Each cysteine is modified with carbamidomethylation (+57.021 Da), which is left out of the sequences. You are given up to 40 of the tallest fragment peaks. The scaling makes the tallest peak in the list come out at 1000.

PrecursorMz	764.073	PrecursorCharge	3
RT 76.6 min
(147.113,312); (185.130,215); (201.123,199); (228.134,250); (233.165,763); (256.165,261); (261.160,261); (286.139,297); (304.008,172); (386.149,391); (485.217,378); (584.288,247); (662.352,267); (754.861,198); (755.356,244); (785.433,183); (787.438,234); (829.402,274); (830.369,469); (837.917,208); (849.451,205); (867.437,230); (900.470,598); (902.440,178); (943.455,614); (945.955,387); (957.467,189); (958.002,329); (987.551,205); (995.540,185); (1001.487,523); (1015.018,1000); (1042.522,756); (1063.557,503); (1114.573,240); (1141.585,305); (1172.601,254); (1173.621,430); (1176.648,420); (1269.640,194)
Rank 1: ALAFHPTEPVLITASEDHTLK - probable
Modifications: none
Source protein: Striatin (STRN, A0A3Q1MGW7)
Residues: 497-517
Measured neutral mass: 2289.197 Da
Order taken from the database: A1-L2, F4-E8, P9-V10, T13-A14, S15-L20
Fragment matches: 147.113 is y(1)+ | 185.130 is b(2)+ | 256.165 is b(3)+ | 829.402 is y(7)+ | 867.437 is b(8)+ | 1001.487 is y(9)+ | 1063.557 is b(10)+ | 1114.573 is y(10)+ | 1176.648 is b(11)+
Probably mixed in: CPQVVISFYEER [z=2] - 386.149 is b(3)+ | 485.217 is b(4)+ | 584.288 is b(5)+ | 830.369 is y(6)+ | 943.455 is y(7)+ | 1042.522 is y(8)+ | 1141.585 is y(9)+ | 1269.640 is y(10)+

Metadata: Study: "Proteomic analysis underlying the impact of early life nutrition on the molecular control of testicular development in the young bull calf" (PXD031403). Organism(s): Bos taurus. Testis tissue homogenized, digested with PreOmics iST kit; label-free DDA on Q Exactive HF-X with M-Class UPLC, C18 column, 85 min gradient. Experimental condition: material: testes parenchyma. Digestion protease: trypsin. These are HCD spectra.